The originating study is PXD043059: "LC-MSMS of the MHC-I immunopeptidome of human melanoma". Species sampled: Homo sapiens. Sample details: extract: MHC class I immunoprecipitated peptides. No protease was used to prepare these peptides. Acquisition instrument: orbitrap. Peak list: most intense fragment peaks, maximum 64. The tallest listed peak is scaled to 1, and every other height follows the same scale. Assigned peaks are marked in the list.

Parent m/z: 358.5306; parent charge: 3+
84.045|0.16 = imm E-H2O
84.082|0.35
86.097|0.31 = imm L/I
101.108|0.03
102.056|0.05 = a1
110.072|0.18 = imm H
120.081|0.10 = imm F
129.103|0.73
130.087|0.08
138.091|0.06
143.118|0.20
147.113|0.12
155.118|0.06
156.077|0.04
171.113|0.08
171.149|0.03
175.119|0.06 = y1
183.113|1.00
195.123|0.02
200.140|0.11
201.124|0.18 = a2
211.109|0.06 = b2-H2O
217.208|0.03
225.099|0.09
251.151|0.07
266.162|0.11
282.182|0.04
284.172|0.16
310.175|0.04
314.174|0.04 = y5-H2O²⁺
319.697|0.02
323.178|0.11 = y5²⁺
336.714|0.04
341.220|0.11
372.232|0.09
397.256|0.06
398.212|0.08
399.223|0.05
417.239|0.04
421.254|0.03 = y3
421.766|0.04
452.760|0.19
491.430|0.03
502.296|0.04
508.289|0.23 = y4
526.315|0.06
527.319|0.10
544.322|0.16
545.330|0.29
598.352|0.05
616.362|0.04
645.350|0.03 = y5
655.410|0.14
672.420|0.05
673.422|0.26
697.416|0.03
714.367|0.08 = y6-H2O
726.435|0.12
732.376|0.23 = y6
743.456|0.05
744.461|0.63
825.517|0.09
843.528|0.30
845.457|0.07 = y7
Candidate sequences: {"EVISHSFVR": "99%"}
PTMs: none | Elemental formula: C48H76N14O14 | Monoisotopic mass: 1072.5665 Da | Explained intensity: 23% | Neutral mass: 1072.570 Da | Residues the ladder does not order: E1-V2, F7-V8